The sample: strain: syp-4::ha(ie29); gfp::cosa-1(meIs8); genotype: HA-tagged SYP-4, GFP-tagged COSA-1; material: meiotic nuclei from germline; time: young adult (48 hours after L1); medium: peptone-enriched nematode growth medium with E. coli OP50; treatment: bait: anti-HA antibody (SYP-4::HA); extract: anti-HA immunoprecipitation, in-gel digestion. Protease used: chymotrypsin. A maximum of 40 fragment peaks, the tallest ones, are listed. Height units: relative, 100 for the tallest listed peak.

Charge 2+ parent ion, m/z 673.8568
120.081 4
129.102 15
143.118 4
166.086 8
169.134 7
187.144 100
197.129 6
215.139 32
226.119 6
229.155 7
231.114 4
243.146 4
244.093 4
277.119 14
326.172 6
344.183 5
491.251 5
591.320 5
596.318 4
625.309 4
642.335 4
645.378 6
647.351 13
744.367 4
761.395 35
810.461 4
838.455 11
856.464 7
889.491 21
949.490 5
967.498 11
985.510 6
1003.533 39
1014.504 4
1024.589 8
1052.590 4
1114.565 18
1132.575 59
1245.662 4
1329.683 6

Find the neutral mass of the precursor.
Neutral mass = 2 × (m/z − 1.00728) = 1345.699 Da.

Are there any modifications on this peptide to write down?
Negative.

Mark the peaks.
  120.081 immonium F
  166.086 y1+
  187.144 a2+
  197.129 b2-H2O+
  215.139 b2+
  243.146 internal NK
  244.093 internal EN
  277.119 y2-H2O+
  326.172 b3-H2O+
  344.183 b3+
  491.251 y4+
  591.320 b10++
  647.351 y5+
  744.367 y6-NH3+
  761.395 y6+
  838.455 b7-H2O+
  856.464 b7+
  889.491 y7+
  1003.533 y8+
  1024.589 a9+
  1052.590 b9+
  1114.565 y9-H2O+
  1132.575 y9+
  1245.662 y10+

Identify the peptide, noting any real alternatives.
* TLENKNRPVEF, probability 99%

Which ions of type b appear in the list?
b2, b3, b7, b9 and b10.